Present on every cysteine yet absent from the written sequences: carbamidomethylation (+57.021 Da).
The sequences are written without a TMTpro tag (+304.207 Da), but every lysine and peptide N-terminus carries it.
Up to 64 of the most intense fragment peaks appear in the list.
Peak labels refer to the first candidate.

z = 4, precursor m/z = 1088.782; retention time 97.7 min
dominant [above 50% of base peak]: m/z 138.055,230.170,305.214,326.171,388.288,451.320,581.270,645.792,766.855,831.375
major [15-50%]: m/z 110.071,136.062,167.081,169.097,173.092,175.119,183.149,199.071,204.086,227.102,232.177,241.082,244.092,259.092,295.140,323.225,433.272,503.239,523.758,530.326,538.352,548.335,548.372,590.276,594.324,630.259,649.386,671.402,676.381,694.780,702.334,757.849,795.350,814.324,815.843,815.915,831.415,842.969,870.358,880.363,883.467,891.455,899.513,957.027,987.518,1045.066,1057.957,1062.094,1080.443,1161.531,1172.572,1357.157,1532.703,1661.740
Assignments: {"y1+": 451.32, "y2+": 538.35, "y6++": 671.40, "y9++": 842.97, "y10++": 899.51, "y11++": 957.03, "y13++": 1062.09, "b7++": 630.26, "b8++": 694.78, "b10++": 815.84, "b11++": 880.36, "y3-H2O+": 649.39, "b4-NH3+": 831.42, "b6-H3PO4++": 523.76, "b7-H3PO4+": 1161.53, "b7-H3PO4++": 581.27, "b8-H3PO4++": 645.79, "b9-H3PO4++": 702.33, "b10-H3PO4+": 1532.70, "b10-H3PO4++": 766.86, "b11-H3PO4+": 1661.74, "b11-H3PO4++": 831.38, "internal EE-H2O": 241.08, "internal DQ": 244.09, "internal EE": 259.09, "internal PID": 326.17, "whole tag": 305.21}
Matches:
#1 EREES[+79.9663]EDELEEANGNNPIDIEVDQNKESK - 90%
Modified residues: phosphorylation on S5 | Calculated mass: 4351.0798 Da | Explained intensity: 50% | Bond coverage: 11 of 28 | Protein: REST corepressor 1 (RCOR1, Q9UKL0) | Position in protein: 256-284 | Taxon: Homo sapiens | Neutral mass: 4351.099 Da | Order not shown by the fragments: E1-D7, L9-E10, A12-N16, P17-I18, E21-D23, Q24-E27

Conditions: The sample was obtained from Homo sapiens. The sample: material: cortical organoids. Cleaved with trypsin. MS2 spectra: HCD, acquired on Orbitrap Fusion Lumos.